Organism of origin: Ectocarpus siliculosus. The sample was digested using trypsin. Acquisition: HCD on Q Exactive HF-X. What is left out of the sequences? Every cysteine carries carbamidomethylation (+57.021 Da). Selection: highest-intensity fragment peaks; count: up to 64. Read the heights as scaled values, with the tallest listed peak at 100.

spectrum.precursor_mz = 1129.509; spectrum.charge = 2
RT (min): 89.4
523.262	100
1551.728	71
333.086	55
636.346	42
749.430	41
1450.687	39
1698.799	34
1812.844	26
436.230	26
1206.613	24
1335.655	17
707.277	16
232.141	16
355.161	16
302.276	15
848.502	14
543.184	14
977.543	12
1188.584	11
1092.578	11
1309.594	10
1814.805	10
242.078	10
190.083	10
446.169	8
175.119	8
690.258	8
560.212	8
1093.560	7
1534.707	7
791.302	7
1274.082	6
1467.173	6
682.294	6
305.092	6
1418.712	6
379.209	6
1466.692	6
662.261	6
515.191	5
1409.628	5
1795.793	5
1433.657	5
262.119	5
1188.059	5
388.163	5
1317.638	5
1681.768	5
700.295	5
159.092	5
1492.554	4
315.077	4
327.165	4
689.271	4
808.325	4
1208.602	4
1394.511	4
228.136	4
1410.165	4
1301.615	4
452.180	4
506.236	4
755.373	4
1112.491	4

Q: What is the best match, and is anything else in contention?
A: DGCLNFTDENDEVLISGFGR
Match probability: 99%

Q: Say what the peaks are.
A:
523.262: y5
1551.728: y14
333.086: b3
636.346: y6
749.430: y7
1450.687: y13
1698.799: y15
1812.844: y16
436.230: y4
1206.613: y11
1335.655: y12
707.277: b6
232.141: y2
848.502: y8
543.184: b5-NH3
977.543: y9
1092.578: y10
446.169: b4
175.119: y1
690.258: b6-NH3
560.212: b5
1534.707: y14-NH3
791.302: b7-NH3
305.092: a3
379.209: y3
1433.657: y13-NH3
262.119: internal-NF
388.163: internal-CLN
1317.638: y12-H2O
1681.768: y15-NH3
1492.554: b13-NH3
315.077: b3-H2O
689.271: b6-H2O
808.325: b7
228.136: internal-LN
506.236: y5-NH3